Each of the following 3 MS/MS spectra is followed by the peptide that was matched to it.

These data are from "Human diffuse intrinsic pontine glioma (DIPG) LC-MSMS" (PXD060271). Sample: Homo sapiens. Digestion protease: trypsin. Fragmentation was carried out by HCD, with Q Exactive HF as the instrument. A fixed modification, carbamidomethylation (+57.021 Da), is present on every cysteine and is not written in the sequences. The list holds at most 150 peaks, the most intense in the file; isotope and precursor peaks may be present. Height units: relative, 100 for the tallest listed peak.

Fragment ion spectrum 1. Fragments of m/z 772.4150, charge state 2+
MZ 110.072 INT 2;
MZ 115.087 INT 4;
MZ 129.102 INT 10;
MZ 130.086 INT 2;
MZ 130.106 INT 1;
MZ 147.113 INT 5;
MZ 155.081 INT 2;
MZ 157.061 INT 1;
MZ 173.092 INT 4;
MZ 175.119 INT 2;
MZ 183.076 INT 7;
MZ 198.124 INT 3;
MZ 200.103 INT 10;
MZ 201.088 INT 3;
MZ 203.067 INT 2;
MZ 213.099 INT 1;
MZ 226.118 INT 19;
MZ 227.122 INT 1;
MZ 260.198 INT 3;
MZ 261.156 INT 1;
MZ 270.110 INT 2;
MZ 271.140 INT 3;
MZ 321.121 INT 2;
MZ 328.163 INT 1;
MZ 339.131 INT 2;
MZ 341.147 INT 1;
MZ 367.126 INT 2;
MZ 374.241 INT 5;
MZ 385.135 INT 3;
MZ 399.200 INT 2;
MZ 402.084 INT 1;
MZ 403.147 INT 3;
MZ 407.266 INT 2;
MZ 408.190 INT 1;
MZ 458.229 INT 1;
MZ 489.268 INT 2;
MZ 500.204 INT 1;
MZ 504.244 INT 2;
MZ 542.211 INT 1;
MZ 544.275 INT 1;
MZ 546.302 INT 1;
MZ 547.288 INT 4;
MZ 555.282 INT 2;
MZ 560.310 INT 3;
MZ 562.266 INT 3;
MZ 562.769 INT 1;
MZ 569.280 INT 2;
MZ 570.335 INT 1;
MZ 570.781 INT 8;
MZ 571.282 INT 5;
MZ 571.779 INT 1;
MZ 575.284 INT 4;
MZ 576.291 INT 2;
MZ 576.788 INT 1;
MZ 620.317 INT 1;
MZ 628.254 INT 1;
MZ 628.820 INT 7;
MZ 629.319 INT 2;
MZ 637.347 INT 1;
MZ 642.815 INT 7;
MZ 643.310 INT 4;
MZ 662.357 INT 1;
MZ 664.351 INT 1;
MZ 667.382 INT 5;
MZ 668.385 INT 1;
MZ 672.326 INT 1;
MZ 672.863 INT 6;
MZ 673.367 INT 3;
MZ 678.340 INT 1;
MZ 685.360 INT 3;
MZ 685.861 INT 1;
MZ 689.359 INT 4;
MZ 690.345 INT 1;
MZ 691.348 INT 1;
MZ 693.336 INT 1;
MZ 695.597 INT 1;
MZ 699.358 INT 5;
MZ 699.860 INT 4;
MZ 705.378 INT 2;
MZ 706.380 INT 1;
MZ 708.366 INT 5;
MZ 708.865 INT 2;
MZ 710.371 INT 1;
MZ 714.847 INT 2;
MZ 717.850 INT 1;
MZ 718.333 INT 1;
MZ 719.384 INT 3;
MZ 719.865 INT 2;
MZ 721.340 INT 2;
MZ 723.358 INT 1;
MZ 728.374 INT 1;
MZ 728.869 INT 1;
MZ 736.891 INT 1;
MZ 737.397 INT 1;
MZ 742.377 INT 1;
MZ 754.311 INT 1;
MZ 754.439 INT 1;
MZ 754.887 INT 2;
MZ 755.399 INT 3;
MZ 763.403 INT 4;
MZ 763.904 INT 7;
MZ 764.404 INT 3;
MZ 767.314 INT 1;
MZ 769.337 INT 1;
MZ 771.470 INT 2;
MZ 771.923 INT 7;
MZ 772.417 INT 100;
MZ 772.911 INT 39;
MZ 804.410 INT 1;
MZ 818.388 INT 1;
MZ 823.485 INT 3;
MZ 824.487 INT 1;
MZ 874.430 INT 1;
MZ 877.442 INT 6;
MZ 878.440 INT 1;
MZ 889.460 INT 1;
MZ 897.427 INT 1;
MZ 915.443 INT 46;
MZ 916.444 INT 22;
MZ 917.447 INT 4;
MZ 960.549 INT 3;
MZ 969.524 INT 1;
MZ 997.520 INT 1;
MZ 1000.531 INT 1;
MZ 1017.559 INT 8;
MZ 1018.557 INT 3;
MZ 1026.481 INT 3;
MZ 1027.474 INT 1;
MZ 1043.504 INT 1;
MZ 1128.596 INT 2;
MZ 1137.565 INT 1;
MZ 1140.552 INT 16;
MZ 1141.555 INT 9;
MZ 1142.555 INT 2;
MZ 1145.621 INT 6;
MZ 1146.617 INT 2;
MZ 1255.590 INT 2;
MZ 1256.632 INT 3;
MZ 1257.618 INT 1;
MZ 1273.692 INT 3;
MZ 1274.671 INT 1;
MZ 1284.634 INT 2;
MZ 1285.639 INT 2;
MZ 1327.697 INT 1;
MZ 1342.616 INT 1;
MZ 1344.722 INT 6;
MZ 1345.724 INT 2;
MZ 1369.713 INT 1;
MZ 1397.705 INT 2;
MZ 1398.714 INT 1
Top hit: AQAQQGHRPYFLK [99%]
Mods: none; Chemical formula: C70H106N22O18; Monoisotopic mass: 1542.8055 Da; Matched intensity: 28%; Residues the ladder does not order: none
Annotation: 110.072 Imm-H | 129.102 y1-H2O | 130.086 y1-NH3 | 130.106 y1-H2O isotope | 147.113 y1 | 183.076 b2-NH3 | 200.103 b2 | 260.198 y2 | 271.140 b3 | 328.163 int QAQ | 399.200 b4 | 407.266 y3 | 408.190 int PYF | 569.280 b10²⁺ | 570.335 y4 | 637.347 y10²⁺ | 642.815 b11²⁺ | 643.310 b11²⁺ isotope | 664.351 y11-NH3²⁺ | 667.382 y5 | 668.385 y5 isotope | 672.863 y11²⁺ | 673.367 y11²⁺ isotope | 690.345 b12-H2O²⁺ | 699.358 b12²⁺ | 699.860 b12²⁺ isotope | 721.340 b7 | 728.374 y12-NH3²⁺ | 728.869 y12-NH3²⁺ isotope | 736.891 y12²⁺ | 737.397 y12²⁺ isotope | 763.403 precursor-H2O²⁺ | 763.904 precursor-NH3²⁺ | 764.404 precursor-NH3²⁺ isotope | 823.485 y6 | 824.487 y6 isotope | 877.442 b8 | 878.440 b8 isotope | 960.549 y7 | 1000.531 y8-NH3 | 1017.559 y8 | 1018.557 y8 isotope | 1128.596 y9-NH3 | 1137.565 b10 | 1145.621 y9 | 1146.617 y9 isotope | 1256.632 a11 | 1273.692 y10 | 1284.634 b11 | 1285.639 b11 isotope | 1327.697 y11-NH3 | 1344.722 y11 | 1345.724 y11 isotope | 1369.713 a12 | 1397.705 b12 | 1398.714 b12 isotope

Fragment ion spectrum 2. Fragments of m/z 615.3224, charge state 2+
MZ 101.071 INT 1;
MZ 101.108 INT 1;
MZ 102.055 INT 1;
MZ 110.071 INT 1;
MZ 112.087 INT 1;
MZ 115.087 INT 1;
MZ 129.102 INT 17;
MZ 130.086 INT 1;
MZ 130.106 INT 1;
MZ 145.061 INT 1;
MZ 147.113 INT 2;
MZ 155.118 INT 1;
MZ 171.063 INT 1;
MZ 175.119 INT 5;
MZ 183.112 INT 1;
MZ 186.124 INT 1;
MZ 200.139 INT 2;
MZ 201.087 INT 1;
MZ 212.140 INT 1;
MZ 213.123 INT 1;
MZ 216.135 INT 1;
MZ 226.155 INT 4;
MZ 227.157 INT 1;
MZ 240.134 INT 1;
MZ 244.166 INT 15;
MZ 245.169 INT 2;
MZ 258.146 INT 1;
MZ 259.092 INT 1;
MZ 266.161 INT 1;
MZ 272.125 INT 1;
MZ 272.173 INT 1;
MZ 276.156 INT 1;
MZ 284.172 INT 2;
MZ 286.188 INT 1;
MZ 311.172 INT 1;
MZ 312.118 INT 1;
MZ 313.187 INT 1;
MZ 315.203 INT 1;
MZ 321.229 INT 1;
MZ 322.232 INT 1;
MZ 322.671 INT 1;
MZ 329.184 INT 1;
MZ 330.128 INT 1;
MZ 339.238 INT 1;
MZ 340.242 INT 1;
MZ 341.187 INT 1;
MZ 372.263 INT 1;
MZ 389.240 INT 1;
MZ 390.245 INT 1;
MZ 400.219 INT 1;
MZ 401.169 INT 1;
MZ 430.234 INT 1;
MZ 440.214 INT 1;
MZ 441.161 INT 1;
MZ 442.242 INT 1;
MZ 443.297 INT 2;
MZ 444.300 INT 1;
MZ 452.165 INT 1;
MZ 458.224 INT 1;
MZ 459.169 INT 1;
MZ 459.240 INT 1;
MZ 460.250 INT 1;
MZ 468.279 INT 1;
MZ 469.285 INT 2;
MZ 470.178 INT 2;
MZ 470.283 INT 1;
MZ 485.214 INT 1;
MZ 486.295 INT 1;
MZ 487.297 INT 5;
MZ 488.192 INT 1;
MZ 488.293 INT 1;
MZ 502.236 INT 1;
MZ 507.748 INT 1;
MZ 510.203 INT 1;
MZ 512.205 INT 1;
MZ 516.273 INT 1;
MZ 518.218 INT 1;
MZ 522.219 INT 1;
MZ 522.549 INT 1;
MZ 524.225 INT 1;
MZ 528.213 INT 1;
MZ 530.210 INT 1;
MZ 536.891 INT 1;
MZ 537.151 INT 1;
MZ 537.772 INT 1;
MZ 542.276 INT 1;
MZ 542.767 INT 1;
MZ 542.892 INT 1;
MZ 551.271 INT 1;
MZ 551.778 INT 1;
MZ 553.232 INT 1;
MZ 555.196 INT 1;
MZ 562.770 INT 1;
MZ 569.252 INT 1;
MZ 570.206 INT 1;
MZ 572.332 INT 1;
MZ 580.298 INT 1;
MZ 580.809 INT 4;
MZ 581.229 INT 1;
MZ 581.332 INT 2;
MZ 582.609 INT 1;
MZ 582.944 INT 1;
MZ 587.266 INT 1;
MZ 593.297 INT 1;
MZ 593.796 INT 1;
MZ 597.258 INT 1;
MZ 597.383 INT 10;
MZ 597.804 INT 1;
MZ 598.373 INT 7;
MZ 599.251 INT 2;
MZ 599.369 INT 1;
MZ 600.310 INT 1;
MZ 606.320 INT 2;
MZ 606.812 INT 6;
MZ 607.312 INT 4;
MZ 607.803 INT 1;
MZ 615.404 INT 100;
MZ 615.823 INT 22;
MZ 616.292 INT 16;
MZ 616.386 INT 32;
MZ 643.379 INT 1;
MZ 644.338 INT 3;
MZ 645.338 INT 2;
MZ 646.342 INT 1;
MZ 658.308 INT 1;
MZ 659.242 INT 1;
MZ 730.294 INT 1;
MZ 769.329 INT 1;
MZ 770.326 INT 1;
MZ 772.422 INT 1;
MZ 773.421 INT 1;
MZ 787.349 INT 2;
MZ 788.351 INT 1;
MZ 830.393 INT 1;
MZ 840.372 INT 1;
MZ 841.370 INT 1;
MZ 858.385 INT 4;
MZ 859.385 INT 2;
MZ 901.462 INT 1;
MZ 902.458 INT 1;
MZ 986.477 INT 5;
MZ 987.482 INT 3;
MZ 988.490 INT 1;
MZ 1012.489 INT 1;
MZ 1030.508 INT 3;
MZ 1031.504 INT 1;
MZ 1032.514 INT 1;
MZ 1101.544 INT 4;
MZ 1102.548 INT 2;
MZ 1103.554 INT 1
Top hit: KAEEEAEAKPK [99%]
Mods: none; Chemical formula: C52H88N14O20; Monoisotopic mass: 1228.6299 Da; Matched intensity: 29%; Residues the ladder does not order: none
Annotation: 101.108 a1 | 102.055 Imm-E | 129.102 y1-H2O | 130.086 y1-NH3 | 130.106 y1-H2O isotope | 147.113 y1 | 183.112 b2-NH3 | 200.139 b2 | 226.155 y2-H2O | 227.157 y2-H2O isotope | 244.166 y2 | 245.169 y2 isotope | 272.125 int AEA | 311.172 b3-H2O | 312.118 int AEE-H2O | 313.187 y6-H2O²⁺ | 329.184 b3 | 330.128 int AEE | 372.263 y3 | 400.219 int AEAK | 401.169 int EAEA | 440.214 b4-H2O | 443.297 y4 | 444.300 y4 isotope | 458.224 b4 | 459.169 int AEEE | 542.276 b10²⁺ | 542.767 y10-NH3²⁺ | 551.271 y10²⁺ | 551.778 y10²⁺ isotope | 569.252 b5-H2O | 587.266 b5 | 606.320 precursor-H2O²⁺ | 606.812 precursor-NH3²⁺ | 607.312 precursor-NH3²⁺ isotope | 643.379 y6 | 658.308 b6 | 769.329 b7-H2O | 770.326 b7-H2O isotope | 772.422 y7 | 773.421 y7 isotope | 787.349 b7 | 788.351 b7 isotope | 830.393 a8 | 840.372 b8-H2O | 841.370 b8-NH3 | 858.385 b8 | 859.385 b8 isotope | 901.462 y8 | 902.458 y8 isotope | 986.477 b9 | 987.482 b9 isotope | 988.490 b9 2nd isotope | 1012.489 y9-H2O | 1030.508 y9 | 1031.504 y9 isotope | 1032.514 y9 2nd isotope | 1101.544 y10 | 1102.548 y10 isotope | 1103.554 y10 2nd isotope

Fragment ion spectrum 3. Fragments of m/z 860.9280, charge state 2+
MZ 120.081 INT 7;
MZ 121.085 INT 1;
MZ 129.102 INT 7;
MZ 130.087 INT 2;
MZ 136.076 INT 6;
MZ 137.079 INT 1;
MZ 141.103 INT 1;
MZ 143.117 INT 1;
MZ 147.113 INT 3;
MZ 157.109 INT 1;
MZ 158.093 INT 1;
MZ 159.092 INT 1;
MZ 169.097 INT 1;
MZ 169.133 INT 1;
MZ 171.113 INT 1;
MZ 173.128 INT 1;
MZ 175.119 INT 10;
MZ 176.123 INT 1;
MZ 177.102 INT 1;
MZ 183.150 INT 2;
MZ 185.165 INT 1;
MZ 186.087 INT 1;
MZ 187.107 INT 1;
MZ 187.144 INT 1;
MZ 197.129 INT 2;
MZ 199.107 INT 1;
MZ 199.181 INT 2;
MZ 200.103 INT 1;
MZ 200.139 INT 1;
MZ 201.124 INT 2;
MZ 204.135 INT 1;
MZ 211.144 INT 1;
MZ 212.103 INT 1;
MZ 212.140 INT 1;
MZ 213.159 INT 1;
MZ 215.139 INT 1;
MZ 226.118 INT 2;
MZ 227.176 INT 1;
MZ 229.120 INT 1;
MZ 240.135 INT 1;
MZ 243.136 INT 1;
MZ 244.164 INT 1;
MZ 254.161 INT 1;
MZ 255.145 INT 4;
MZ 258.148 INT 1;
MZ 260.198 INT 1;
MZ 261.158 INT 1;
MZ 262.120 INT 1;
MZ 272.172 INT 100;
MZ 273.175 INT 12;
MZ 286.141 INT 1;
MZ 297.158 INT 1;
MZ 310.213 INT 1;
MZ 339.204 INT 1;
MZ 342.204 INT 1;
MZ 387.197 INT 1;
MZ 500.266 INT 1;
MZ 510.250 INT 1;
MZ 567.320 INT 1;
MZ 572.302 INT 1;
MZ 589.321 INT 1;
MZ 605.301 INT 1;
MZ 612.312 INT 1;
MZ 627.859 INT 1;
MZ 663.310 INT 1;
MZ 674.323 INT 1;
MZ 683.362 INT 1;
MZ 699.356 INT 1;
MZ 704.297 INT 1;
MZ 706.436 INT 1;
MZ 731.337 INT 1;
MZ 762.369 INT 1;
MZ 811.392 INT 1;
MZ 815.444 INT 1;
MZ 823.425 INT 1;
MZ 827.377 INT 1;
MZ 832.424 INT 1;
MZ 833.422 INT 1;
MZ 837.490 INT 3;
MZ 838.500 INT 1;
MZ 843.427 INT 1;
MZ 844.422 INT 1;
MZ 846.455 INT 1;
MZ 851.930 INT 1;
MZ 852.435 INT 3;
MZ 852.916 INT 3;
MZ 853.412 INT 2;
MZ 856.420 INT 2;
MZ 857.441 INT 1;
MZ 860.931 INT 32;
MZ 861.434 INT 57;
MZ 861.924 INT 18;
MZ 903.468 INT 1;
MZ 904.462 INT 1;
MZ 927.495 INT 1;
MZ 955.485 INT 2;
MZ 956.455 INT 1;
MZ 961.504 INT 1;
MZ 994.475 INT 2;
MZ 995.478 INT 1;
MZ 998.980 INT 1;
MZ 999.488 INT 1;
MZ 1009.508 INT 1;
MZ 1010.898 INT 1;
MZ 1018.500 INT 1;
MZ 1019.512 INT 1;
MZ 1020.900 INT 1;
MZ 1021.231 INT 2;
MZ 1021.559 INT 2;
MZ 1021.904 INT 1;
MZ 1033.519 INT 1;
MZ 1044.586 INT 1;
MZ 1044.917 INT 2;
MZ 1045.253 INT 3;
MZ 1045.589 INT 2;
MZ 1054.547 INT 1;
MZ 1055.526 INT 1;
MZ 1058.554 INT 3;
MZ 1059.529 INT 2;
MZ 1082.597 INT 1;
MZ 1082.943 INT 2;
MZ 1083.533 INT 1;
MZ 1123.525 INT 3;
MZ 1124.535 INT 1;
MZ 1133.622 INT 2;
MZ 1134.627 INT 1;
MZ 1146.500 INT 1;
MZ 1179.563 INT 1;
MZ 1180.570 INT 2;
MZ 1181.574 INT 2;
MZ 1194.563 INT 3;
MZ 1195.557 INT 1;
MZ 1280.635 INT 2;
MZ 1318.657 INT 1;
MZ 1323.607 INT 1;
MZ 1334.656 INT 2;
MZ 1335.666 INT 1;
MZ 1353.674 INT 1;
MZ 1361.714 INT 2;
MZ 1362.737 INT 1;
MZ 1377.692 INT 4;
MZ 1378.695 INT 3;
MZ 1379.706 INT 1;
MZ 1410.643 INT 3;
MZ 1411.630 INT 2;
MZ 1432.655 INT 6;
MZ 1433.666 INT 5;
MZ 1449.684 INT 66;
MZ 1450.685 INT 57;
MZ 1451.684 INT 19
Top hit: RGGPPFAFVEFEDPR [90%]
Mods: none; Chemical formula: C80H113N21O22; Monoisotopic mass: 1719.8369 Da; Matched intensity: 68%; Residues the ladder does not order: R1-A7, F8-E10, F11-E12
Annotation: 120.081 Imm-F | 121.085 Imm-F isotope | 157.109 y1-H2O | 158.093 y1-NH3 | 175.119 y1 | 176.123 y1 isotope | 201.124 int VE-CO | 212.103 int GGP | 229.120 int VE | 254.161 y2-H2O | 255.145 y2-NH3 | 272.172 y2 | 273.175 y2 isotope | 387.197 y3 | 663.310 y5 | 683.362 b7 | 851.930 precursor-H2O²⁺ | 852.435 precursor-H2O²⁺ isotope | 860.931 precursor²⁺ | 861.434 precursor²⁺ isotope | 1058.554 b10 | 1334.656 b12 | 1335.666 b12 isotope | 1432.655 b13-NH3 | 1433.666 b13-NH3 isotope | 1449.684 b13 | 1450.685 b13 isotope | 1451.684 b13 2nd isotope